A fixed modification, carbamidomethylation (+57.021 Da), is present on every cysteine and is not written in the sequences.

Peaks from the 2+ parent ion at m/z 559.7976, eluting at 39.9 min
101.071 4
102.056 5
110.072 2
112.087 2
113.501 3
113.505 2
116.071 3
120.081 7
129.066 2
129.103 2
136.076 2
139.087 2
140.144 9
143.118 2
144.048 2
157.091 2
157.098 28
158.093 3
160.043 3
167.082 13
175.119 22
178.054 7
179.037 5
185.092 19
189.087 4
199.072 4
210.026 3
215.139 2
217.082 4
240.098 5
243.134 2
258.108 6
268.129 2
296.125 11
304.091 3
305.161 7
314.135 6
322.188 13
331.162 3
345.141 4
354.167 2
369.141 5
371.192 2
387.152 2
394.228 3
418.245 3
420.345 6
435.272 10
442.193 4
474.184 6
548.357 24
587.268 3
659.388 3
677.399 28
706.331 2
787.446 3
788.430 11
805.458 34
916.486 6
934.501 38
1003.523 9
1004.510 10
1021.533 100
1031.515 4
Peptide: PSEQELLFR, almost certain
Formula: C50H79N13O16 | Precursor error: +3.5 ppm | Species: Homo sapiens | Neutral mass: 1117.581 Da | Cleavage: one end was not made by the enzyme | Order not shown by the fragments: none
Fragment matches: 175.119 y1, 322.188 y2, 435.272 y3, 548.357 y4, 677.399 y5, 805.458 y6, 934.501 y7, 1021.533 y8, 185.092 b2, 314.135 b3, 442.193 b4, 158.093 y1-NH3, 305.161 y2-NH3, 418.245 y3-NH3, 659.388 y5-H2O, 787.446 y6-H2O, 788.430 y6-NH3, 394.228 y6-H2O²⁺, 916.486 y7-H2O, 1003.523 y8-H2O, 1004.510 y8-NH3, 167.082 b2-H2O, 296.125 b3-H2O, 157.098 a2, 189.087 int SE-CO, 199.072 int SE-H2O, 215.139 int EL-CO, 217.082 int SE, 240.098 int EQ-H2O, 243.134 int EL, 258.108 int EQ, 345.141 int SEQ, 369.141 int EQE-H2O, 371.192 int QEL, 387.152 int EQE, 474.184 int SEQE, 101.071 Q immonium, 102.056 E immonium, 112.087 R-NH3 immonium, 120.081 F immonium

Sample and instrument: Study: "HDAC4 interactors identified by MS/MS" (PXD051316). Sampled organism(s): Homo sapiens. Recorded for this sample: strain: SK-LMS-1; material: cell lysate; genotype: HDAC4-GFP expression; treatment: HDAC4-GFP pull-down (GFP-Trap beads); extract: immunoprecipitate, in-gel trypsin digest; method: nano LC-MS/MS, Top20 data-dependent acquisition. The protein sample was treated with trypsin for digestion. Fragmentation by HCD.